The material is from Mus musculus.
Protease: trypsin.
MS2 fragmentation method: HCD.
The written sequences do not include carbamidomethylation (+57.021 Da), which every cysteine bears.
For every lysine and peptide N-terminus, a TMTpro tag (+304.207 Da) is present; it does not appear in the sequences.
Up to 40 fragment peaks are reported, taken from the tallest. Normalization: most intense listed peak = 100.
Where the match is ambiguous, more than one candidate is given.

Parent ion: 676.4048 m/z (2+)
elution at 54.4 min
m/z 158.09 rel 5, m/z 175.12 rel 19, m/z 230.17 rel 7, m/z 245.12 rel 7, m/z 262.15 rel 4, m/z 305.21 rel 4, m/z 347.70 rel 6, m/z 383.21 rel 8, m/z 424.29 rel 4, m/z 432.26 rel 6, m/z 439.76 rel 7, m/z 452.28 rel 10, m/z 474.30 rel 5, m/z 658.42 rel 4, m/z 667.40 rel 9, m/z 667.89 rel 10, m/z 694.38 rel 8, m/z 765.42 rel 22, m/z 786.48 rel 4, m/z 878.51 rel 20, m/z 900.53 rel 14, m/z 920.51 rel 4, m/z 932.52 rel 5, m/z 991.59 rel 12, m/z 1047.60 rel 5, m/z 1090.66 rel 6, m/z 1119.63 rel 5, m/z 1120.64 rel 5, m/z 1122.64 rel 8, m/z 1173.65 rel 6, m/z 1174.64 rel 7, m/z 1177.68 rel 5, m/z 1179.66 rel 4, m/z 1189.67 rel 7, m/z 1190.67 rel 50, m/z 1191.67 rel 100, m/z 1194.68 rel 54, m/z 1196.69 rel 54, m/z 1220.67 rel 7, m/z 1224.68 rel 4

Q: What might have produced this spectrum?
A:
- FNQAILVSR: 0.99

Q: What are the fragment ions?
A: 765.42 is b4, 878.51 is b5, 175.12 is y1, 900.53 is y8, 991.59 is b6, 452.28 is b1, 667.89 is precursor-NH3^2+, 667.40 is precursor-H2O^2+, 694.38 is b3, 245.12 is y2-NH3, 1090.66 is b7, 474.30 is y4, 1177.68 is b8, 158.09 is y1-NH3, 786.48 is y7, 262.15 is y2, 658.42 is y6, 305.21 is intact tag, 424.29 is a1

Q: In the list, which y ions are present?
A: y1, y2, y4, y6, y7 and y8.

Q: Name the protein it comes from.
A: Lysophospholipid acyltransferase LPCAT4 (Lpcat4, Q6NVG1), residues 164 to 172.

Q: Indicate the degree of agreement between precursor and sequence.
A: +0.5 ppm, based on a calculated m/z of 676.4045.